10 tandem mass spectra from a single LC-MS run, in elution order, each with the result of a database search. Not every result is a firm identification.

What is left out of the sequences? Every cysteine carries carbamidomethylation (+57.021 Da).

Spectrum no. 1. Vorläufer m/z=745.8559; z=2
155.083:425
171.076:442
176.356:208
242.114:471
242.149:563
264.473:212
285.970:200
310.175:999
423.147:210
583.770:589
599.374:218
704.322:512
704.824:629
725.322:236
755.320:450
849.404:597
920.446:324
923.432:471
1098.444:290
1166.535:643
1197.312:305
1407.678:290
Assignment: unidentified

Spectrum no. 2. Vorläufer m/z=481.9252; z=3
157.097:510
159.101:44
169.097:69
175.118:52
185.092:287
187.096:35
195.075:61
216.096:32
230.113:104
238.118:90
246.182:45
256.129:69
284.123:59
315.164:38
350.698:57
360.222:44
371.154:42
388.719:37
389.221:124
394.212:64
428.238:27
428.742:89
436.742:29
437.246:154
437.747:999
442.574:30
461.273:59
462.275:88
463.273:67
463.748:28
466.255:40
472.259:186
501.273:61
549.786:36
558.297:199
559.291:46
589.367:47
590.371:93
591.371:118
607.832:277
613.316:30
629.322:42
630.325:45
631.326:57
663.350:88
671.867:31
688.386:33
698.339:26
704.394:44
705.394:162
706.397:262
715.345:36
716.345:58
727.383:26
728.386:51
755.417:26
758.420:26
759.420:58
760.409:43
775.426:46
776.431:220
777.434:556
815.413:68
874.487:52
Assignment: TQVNTQAEQLRR [0.90]
Precursor mass error: -3.6 ppm
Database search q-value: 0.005
Order not shown by the fragments: T5-R11
Peak annotations: 175.118 y1+ +R, 501.273 y8++, 558.297 y9++ +N, 607.832 y10++ +V, 671.867 y11++ +Q, 230.113 b2+ +TQ, 755.417 y6-NH3+, 549.786 y9-NH3++, 663.350 y11-NH3++

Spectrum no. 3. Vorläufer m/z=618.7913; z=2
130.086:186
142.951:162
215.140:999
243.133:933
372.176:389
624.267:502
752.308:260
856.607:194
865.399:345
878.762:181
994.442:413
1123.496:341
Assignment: IEELQTSCEK [0.90]
Precursor mass error: -1.9 ppm
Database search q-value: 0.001
Order not shown by the fragments: L4-Q5, T6-K10
Peak annotations: 624.267 y5+, 865.399 y7+ +LQ, 994.442 y8+ +E, 1123.496 y9+ +E, 243.133 b2+ +IE, 372.176 b3+ +E, 130.086 y1-NH3+, 215.140 a2+

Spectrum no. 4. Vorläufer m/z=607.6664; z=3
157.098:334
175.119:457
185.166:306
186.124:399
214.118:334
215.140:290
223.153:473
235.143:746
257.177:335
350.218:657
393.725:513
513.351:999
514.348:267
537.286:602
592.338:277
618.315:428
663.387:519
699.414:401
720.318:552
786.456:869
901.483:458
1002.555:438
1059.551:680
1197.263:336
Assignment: LVHIEAVGTDSGEPLKR [0.99]
Precursor mass error: -1.0 ppm
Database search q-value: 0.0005
Order not shown by the fragments: L1-H3, I4-E5, G8-T9, G12-E13, P14-K16
Peak annotations: 175.119 y1+ +R, 513.351 y4+ +PLK, 257.177 y4++, 699.414 y6+ +GE, 786.456 y7+ +S, 393.725 y7++, 901.483 y8+ +D, 1059.551 y10+ +GT, 350.218 b3+ +LVH, 592.338 b5+ +IE, 663.387 b6+ +A, 223.153 b4-H2O++, 185.166 a2+, 157.098 VG internal

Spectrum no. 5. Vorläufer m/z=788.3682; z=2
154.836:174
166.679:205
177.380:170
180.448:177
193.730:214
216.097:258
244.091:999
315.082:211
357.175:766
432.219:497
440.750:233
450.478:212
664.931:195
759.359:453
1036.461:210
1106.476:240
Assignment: NELIMDTPTEGNNK [0.90]
Precursor mass error: -1.8 ppm
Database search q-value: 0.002
Order not shown by the fragments: N1-E2, M5-T7, P8-E10, G11-K14
Peak annotations: 432.219 y4+, 759.359 y7+ +PTE, 1106.476 y10+ +MDT, 244.091 b2+ +NE, 357.175 b3+ +L, 216.097 a2+

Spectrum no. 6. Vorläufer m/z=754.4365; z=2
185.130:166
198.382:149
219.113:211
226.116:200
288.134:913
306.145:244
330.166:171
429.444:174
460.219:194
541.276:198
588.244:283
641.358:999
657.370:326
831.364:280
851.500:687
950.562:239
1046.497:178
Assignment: ALMNKVPLPPTAQK [0.90]
Precursor mass error: -0.5 ppm
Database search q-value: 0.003
Order not shown by the fragments: A1-L2, M3-K5, P7-L8, P9-K14
Peak annotations: 641.358 y6+, 851.500 y8+ +PL, 950.562 y9+ +V, 185.130 b2+ +AL, 657.370 b6+, 541.276 b5-NH3+

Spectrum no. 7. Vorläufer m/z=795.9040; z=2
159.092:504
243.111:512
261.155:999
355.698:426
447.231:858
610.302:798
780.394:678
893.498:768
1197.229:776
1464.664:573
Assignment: INNQNNIGLYWNK [0.90]
Precursor mass error: -1.0 ppm
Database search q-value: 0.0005
Order not shown by the fragments: I1-N6, G8-L9, N12-K13
Peak annotations: 261.155 y2+ +NK, 447.231 y3+ +W, 610.302 y4+ +Y, 780.394 y6+ +GL, 893.498 y7+ +I, 159.092 immonium W

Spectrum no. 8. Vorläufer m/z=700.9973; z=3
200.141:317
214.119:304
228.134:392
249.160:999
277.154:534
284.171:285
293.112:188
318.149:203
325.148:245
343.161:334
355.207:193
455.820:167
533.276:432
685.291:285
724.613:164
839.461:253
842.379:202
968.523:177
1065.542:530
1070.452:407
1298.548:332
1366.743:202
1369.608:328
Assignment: IYEVNLADLNNDEDQAHK [0.90]
Precursor mass error: -2.8 ppm
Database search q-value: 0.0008
Order not shown by the fragments: I1-Y2, E3-L6, D8-L9, D12-Q15, H17-K18
Peak annotations: 284.171 y2+ +HK, 355.207 y3+ +A, 842.379 y7+, 1070.452 y9+ +NN, 1298.548 y11+ +DL, 1369.608 y12+ +A, 685.291 y12++, 277.154 b2+ +IY, 249.160 a2+, 200.141 NL-CO internal, 214.119 VN internal, 228.134 NL internal, 293.112 YE internal, 325.148 EVN-H2O internal, 343.161 EVN internal

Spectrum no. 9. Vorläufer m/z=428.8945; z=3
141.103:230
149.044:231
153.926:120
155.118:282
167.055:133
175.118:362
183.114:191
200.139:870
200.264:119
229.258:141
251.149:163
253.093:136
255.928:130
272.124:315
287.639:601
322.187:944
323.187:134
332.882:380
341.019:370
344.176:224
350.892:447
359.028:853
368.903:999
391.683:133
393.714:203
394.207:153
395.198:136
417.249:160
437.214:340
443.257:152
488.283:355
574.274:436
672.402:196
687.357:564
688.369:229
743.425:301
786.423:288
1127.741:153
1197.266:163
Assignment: NLGDVVLHDFR [0.99]
Precursor mass error: -0.4 ppm
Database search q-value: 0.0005
Order not shown by the fragments: N1-D4
Peak annotations: 175.118 y1+ +R, 322.187 y2+ +F, 437.214 y3+ +D, 574.274 y4+ +H, 287.639 y4++, 687.357 y5+ +L, 344.176 y5++, 786.423 y6+ +V, 393.714 y6++, 443.257 y7++ +V, 200.139 a2+, 251.149 LH internal, 253.093 HD internal, 272.124 GDV internal

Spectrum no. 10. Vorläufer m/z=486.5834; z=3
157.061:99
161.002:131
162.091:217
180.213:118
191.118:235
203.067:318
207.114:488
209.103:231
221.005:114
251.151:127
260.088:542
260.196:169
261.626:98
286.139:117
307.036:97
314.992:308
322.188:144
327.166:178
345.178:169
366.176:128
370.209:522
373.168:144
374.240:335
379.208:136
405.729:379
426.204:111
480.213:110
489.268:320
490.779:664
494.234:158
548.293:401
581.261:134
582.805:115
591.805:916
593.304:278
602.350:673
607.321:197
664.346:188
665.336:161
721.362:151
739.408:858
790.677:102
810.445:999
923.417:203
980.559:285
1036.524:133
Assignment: none found

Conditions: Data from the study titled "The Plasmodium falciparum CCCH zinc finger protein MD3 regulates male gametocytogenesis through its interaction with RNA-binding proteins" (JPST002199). BioID proximity labelling in gametocytes, streptavidin enrichment of biotinylated proteins, then LC-MS/MS proteomics. Conditions of this sample: organism: Plasmodium falciparum. Protease used: trypsin. Frag. method: HCD.